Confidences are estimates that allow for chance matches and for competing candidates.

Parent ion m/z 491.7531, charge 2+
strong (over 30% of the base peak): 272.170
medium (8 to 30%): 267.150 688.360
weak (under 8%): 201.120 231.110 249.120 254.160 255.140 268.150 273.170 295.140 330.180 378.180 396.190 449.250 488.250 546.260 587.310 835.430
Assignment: FFTVTDPR [99%]
Mods: none | Chemical formula: C46H67N11O13 | Calculated mass: 981.4920 Da | Error: -0.3 ppm | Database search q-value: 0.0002 | Neutral mass: 981.492 Da | Residues the ladder does not order: T5-D6, P7-R8
Ions assigned: int(FT-H2O) at 231.11, int(FT) at 249.12, y2-H2O at 254.16, a2 at 267.15, y2 at 272.17, b2 at 295.14, b3-H2O at 378.18, b3 at 396.19, y4 at 488.25, y5 at 587.31, y6 at 688.36, y7 at 835.43

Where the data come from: Material from Rattus norvegicus was analysed. Digestion of the proteins employed trypsin. Instrument of acquisition: Q Exactive HF-X.